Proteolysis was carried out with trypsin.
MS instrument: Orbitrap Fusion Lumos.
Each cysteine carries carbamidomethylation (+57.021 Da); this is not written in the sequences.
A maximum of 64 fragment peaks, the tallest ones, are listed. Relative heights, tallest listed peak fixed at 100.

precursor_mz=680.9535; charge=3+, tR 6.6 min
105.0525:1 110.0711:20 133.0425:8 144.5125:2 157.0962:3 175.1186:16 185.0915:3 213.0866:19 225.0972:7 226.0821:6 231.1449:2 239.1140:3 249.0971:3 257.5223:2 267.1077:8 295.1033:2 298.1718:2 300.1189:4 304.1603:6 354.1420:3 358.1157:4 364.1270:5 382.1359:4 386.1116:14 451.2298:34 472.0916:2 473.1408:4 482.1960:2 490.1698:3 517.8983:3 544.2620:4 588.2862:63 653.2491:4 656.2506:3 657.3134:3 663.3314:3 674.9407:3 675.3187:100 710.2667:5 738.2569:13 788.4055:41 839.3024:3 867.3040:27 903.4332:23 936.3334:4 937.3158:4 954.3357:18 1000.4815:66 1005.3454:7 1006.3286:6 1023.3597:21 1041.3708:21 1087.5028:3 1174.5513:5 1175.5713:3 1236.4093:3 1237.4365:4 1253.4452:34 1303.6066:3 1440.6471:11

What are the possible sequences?
(-17.03)-QNCSQHESSPDISHFER (prob. 0.99)

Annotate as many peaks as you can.
110.0711 immonium H
133.0425 immonium C(cam)
157.0962 internal SP-CO
175.1186 y1
185.0915 internal SP
213.0866 internal PD
225.0972 internal SH
226.0821 b2
239.1140 internal HE-CO
249.0971 internal HE-H2O
267.1077 internal HE
300.1189 internal SPD
304.1603 y2
354.1420 internal HES
358.1157 a3
386.1116 b3
451.2298 y3
473.1408 b4
482.1960 internal SQHE
490.1698 internal NCSQ
544.2620 y9(2+)
588.2862 y4
657.3134 y5-H2O
674.9407 precursor-H2O(3+)
675.3187 y5
710.2667 a6
738.2569 b6
788.4055 y6
839.3024 a7
867.3040 b7
903.4332 y7
936.3334 b8-H2O
937.3158 b8-NH3
954.3357 b8
1000.4815 y8
1023.3597 b9-H2O
1041.3708 b9
1087.5028 y9
1174.5513 y10
1236.4093 b11-NH3
1253.4452 b11
1440.6471 y12

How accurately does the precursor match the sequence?
The calculated m/z equals 680.9537; accordingly, the error equals -0.2 ppm.